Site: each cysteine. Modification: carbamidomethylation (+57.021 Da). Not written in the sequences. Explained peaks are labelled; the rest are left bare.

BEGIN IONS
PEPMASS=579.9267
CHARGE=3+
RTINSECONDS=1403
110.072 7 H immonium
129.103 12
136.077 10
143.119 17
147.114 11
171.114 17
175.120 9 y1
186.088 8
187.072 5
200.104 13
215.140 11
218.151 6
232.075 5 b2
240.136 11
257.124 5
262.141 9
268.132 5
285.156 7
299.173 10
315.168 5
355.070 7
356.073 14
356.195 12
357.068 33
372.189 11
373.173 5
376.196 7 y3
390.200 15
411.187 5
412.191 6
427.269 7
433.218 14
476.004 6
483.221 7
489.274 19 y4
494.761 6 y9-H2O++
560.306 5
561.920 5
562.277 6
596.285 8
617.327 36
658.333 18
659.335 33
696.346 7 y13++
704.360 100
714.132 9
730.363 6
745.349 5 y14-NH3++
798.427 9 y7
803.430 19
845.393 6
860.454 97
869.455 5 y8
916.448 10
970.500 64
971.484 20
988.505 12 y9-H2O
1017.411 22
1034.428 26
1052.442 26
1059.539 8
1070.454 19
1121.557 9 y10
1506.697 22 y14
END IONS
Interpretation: ACDGNVDHAATHISNR
Confidence in the match: fairly confident, 90%
Formula: C68H108N26O26S
Theoretical neutral mass: 1736.7649 Da
Precursor mass error: -3.8 ppm
Intensity explained: 13%
Protein match: NEDD8 ultimate buster 1 (Nub1, P54729)
Protein's organism: Mus musculus
Observed mass: 1736.758 Da

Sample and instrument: The specimen is from Mus musculus. Experimental condition: material: hematopoietic stem cells. The peptides result from digestion with trypsin. Acquired on Orbitrap Fusion Lumos.